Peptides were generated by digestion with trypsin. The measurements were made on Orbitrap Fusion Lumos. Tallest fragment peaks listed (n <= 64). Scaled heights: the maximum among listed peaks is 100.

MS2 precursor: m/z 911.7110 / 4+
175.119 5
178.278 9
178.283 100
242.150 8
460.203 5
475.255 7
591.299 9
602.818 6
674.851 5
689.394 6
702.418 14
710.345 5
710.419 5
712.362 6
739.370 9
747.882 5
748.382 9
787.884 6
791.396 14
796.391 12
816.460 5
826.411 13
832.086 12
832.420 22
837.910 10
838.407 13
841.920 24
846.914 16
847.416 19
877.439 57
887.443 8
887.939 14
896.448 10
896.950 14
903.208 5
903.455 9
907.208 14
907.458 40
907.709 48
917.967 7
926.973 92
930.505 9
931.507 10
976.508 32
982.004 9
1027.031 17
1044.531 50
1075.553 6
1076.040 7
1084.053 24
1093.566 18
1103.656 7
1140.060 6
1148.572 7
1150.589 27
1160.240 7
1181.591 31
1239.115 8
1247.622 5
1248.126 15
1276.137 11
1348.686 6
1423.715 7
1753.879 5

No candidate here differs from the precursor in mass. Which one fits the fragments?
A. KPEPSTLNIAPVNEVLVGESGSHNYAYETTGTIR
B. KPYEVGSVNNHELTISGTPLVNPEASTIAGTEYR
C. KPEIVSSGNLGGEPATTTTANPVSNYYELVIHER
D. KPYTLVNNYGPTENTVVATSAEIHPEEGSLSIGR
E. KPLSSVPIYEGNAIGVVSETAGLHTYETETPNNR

Answer: D, KPYTLVNNYGPTENTVVATSAEIHPEEGSLSIGR. Totals of matched b and y ions: 1 for A, 2 for B, 3 for C, 30 for D and 2 for E.

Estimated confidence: 98%
Assigned peaks: 926.97 [y18++], 877.44 [y17++], 1044.53 [y10+], 907.71 [precursor-NH3++++ 13C], 907.46 [precursor-NH3++++], 976.51 [y19++], 1181.59 [y11+], 1150.59 [b10+], 841.92 [y16++], 1084.05 [y21++], 832.42 [y24+++ 13C], 847.42 [b15++ 13C], 1093.57 [b9+], 1027.03 [y20++], 846.91 [b15++], 887.94 [b16-NH3++], 896.95 [b16++ 13C], 702.42 [b6+], 907.21 [precursor-H2O++++], 791.40 [y15++], 838.41 [b15-NH3++], 796.39 [b14++], 832.09 [y24+++], 1276.14 [y25++], 896.45 [b16++], 837.91 [b15-H2O++], 931.51 [b8+ 13C], 930.51 [b8+], 739.37 [b13++], 748.38 [y14++ 13C], 591.30 [y11++], 887.44 [b16-H2O++], 1239.12 [y24-NH3++], 1148.57 [y22++], 1423.72 [y13+], 475.26 [int. PYTL], 917.97 [y18-H2O++], 1140.06 [y22-NH3++], 712.36 [y13++], 689.39 [y7+], 787.88 [b14-NH3++], 1348.69 [b12+], 175.12 [y1+], 674.85 [b12++], 747.88 [y14++], 816.46 [b7+], 1753.88 [y17+]